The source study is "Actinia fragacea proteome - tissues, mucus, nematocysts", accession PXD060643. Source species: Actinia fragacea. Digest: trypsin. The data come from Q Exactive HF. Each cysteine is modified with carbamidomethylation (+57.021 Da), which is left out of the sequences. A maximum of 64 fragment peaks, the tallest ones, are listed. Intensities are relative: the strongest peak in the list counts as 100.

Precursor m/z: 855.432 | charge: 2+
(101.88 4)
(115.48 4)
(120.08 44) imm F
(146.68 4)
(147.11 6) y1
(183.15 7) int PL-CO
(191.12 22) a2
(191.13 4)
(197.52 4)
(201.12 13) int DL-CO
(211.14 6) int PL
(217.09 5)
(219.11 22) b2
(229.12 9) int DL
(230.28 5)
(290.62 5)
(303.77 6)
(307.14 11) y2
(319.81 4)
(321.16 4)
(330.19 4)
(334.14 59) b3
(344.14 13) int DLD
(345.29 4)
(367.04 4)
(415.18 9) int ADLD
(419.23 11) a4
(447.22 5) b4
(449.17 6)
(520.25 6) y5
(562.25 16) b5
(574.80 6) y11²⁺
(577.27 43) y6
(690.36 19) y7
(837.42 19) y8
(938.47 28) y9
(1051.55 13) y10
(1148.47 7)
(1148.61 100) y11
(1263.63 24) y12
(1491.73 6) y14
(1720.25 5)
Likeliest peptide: FADLDPLTFIGGGVCK
Posterior probability: 99%
Mods: only the fixed ones
Chemical formula: C78H120N18O23S
Explained intensity: 87%
Cleavages seen: 12 of 15
Precursor neutral mass: 1708.849 Da
Residues whose order the peaks leave open: F1-A2, G12-V14